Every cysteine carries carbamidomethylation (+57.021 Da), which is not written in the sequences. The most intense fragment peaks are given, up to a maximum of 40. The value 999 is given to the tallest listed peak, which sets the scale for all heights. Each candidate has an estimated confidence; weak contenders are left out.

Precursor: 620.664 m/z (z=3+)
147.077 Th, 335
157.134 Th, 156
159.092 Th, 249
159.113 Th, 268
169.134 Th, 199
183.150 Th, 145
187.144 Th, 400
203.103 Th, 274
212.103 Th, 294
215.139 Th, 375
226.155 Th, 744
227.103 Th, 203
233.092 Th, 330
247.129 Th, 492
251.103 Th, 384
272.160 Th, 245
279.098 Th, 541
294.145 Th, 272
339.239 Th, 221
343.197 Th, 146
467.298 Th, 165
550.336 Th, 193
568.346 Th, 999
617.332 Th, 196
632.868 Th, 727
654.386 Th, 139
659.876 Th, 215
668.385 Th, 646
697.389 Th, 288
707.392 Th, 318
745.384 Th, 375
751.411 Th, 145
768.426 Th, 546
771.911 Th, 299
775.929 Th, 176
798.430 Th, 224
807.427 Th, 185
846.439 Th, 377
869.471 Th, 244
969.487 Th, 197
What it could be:
* YDPKLQTPKTLQEAID, 90%
Modifications: none; Formula: C83H134N20O28; Backbone bonds with an ion: 7 of 15; Species: Mus musculus; Observed mass: 1858.970 Da
Assigned peaks: 247.129 [y2], 279.098 [b2], 617.332 [b5], 745.384 [b6], 846.439 [b7], 707.392 [b12++], 771.911 [b13++], 807.427 [b14++], 798.430 [b14-H2O++], 251.103 [a2], 339.239 [PKL internal], 343.197 [LQT internal], 467.298 [PKLQ internal], 568.346 [PKLQT internal], 697.389 [PKTLQE internal]

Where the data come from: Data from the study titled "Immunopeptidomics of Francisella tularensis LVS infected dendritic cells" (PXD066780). The workflow contained no protease digestion step. Note that the instrument was Q Exactive.